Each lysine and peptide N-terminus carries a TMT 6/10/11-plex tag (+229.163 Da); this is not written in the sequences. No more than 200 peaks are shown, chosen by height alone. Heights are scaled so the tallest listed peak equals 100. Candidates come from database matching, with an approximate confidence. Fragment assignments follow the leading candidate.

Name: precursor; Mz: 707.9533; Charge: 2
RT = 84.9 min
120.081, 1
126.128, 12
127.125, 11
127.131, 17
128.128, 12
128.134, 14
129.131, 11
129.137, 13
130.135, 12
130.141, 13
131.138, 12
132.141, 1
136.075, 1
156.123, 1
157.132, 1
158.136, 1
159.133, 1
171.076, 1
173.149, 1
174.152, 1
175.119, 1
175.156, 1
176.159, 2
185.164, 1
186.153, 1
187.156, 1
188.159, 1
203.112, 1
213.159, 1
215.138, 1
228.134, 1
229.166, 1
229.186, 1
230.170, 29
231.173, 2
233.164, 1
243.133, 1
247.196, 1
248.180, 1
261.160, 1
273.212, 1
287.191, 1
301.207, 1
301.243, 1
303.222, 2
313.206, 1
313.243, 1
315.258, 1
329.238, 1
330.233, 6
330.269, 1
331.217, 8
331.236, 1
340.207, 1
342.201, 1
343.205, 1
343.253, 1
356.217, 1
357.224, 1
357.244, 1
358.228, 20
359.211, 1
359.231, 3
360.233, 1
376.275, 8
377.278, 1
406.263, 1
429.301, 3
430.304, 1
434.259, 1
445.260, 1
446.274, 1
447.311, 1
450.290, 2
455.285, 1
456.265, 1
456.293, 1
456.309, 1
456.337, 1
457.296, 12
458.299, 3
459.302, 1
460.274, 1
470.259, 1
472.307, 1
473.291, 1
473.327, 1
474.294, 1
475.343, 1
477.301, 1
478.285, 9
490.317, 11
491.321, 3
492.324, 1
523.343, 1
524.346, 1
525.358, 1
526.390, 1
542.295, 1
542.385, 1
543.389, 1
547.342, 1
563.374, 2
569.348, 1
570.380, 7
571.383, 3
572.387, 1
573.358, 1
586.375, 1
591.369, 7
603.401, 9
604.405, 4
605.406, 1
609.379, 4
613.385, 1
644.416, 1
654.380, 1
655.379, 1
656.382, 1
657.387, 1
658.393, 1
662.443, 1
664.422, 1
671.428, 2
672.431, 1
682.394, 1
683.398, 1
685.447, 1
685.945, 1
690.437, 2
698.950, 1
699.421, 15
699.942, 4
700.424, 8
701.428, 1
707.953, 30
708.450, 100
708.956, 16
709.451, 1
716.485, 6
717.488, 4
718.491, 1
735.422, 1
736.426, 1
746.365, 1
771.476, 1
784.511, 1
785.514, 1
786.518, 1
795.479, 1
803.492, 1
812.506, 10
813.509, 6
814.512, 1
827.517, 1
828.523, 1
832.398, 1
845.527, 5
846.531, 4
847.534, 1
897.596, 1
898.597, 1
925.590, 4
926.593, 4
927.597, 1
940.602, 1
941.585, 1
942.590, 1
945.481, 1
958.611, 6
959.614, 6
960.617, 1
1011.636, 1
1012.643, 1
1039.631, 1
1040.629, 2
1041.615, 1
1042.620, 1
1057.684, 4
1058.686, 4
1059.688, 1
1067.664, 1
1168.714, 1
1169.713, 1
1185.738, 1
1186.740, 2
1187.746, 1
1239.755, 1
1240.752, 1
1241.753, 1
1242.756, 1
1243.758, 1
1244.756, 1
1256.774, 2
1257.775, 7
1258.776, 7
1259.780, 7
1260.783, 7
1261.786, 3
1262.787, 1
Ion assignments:
m/z 376.275: y(1)+
m/z 490.317: y(2)+
m/z 603.401: y(3)+
m/z 716.485: y(4)+
m/z 845.527: y(5)+
m/z 958.611: y(6)+
m/z 1057.684: y(7)+
m/z 358.228: b(1)+
m/z 457.296: b(2)+
m/z 570.380: b(3)+
m/z 699.421: b(4)+
m/z 812.506: b(5)+
m/z 925.590: b(6)+
m/z 1039.631: b(7)+
m/z 472.307: y(2)-H2O+
m/z 473.291: y(2)-NH3+
m/z 586.375: y(3)-NH3+
m/z 827.517: y(5)-H2O+
m/z 940.602: y(6)-H2O+
m/z 941.585: y(6)-NH3+
m/z 682.394: b(4)-NH3+
m/z 795.479: b(5)-NH3+
m/z 330.233: a(1)+
m/z 429.301: a(2)+
m/z 542.385: a(3)+
m/z 671.428: a(4)+
m/z 784.511: a(5)+
m/z 897.596: a(6)+
m/z 1011.636: a(7)+
m/z 698.950: precursor-H2O++
m/z 707.953: precursor++
m/z 185.164: int(VL-CO)
m/z 213.159: int(VL)
m/z 215.138: int(LE-CO)
m/z 228.134: int(IN)
m/z 243.133: int(LE)
m/z 342.201: int(VLE)
m/z 356.217: int(LEI)
m/z 455.285: int(VLEI)
m/z 470.259: int(EIIN)
m/z 230.170: whole tag
m/z 126.128: tag reporter
m/z 127.125: tag reporter
m/z 127.131: tag reporter
m/z 128.128: tag reporter
m/z 128.134: tag reporter
m/z 129.131: tag reporter
m/z 129.137: tag reporter
m/z 130.135: tag reporter
m/z 130.141: tag reporter
m/z 131.138: tag reporter
m/z 132.141: tag reporter isotope
m/z 231.173: whole tag isotope
m/z 331.236: a(1)+ isotope
m/z 343.205: int(VLE) isotope
m/z 357.224: int(LEI) isotope
m/z 359.231: b(1)+ isotope
m/z 360.233: b(1)+ 2nd isotope
m/z 377.278: y(1)+ isotope
m/z 430.304: a(2)+ isotope
m/z 458.299: b(2)+ isotope
m/z 459.302: b(2)+ 2nd isotope
m/z 474.294: y(2)-NH3+ isotope
m/z 491.321: y(2)+ isotope
m/z 492.324: y(2)+ 2nd isotope
m/z 543.389: a(3)+ isotope
m/z 571.383: b(3)+ isotope
m/z 572.387: b(3)+ 2nd isotope
m/z 604.405: y(3)+ isotope
m/z 605.406: y(3)+ 2nd isotope
m/z 672.431: a(4)+ isotope
m/z 683.398: b(4)-NH3+ isotope
m/z 700.424: b(4)+ isotope
m/z 701.428: b(4)+ 2nd isotope
m/z 717.488: y(4)+ isotope
m/z 718.491: y(4)+ 2nd isotope
m/z 785.514: a(5)+ isotope
m/z 786.518: a(5)+ 2nd isotope
m/z 813.509: b(5)+ isotope
m/z 814.512: b(5)+ 2nd isotope
m/z 828.523: y(5)-H2O+ isotope
m/z 846.531: y(5)+ isotope
m/z 847.534: y(5)+ 2nd isotope
m/z 898.597: a(6)+ isotope
m/z 926.593: b(6)+ isotope
m/z 927.597: b(6)+ 2nd isotope
m/z 942.590: y(6)-NH3+ isotope
m/z 959.614: y(6)+ isotope
m/z 960.617: y(6)+ 2nd isotope
m/z 1012.643: a(7)+ isotope
m/z 1058.686: y(7)+ isotope
m/z 1059.688: y(7)+ 2nd isotope
Possible peptides: {"QVLEIINK": "almost certain"}
Mods: only the fixed ones
Formula: C59[13C]8H117N13[15N]2O17
Calculated mass: 1413.8961 Da
Error: -2.9 ppm
Intensity explained: 63%
Protein's organism: Drosophila melanogaster
Observed mass: 1413.892 Da
Order not shown by the fragments: none

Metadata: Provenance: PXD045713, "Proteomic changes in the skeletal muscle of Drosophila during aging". The sample comes from Drosophila melanogaster. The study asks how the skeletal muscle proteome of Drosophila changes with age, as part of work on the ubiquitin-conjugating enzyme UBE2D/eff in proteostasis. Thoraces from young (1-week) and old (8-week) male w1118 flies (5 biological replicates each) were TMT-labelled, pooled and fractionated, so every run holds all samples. Recorded for this sample: run type: fraction series; strain: w1118; material: thorax (skeletal muscle), male; mixed conditions: age 1 week and 8 weeks; fraction: 4. Enzyme used for proteolysis: trypsin. MS2 spectra: HCD, acquired on Orbitrap Fusion.